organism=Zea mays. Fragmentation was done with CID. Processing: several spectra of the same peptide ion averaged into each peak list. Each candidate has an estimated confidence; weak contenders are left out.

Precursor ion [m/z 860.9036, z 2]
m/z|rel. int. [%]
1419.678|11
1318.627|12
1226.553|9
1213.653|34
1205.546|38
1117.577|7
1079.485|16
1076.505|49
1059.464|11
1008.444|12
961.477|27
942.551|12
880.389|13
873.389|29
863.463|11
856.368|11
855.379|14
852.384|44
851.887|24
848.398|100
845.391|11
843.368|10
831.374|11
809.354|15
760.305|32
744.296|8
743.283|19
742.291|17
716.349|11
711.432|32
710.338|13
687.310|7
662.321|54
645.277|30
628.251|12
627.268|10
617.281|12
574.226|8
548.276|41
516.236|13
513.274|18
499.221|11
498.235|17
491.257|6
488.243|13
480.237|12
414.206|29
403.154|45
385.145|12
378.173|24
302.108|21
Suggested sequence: WDTLEDIWNGLC(cam)AK
Confidence in the match: 99%
Other possibilities: nothing close
PTMs: carbamidomethylation on C12
Chemical formula: C77H113N19O24S
Monoisotopic mass: 1719.7927 Da
Explained intensity: 73%
Bonds covered: 10 of 13
Residues whose order the peaks leave open: W1-D2, C12-K14
Fragment assignments: 378.173 y3, 491.257 y4, 548.276 y5, 662.321 y6, 848.398 y7, 961.477 y8, 1076.505 y9, 1205.546 y10, 1318.627 y11, 1419.678 y12, 710.338 y12^2, 302.108 b2, 403.154 b3, 516.236 b4, 645.277 b5, 760.305 b6, 873.389 b7, 1059.464 b8, 831.374 y7-17, 385.145 b3-18, 498.235 b4-18, 627.268 b5-18, 742.291 b6-18, 855.379 b7-18, 488.243 a4, 617.281 a5, 845.391 a7, 851.887 precursor-18^2, 852.384 precursor-17^2, 414.206 int IWN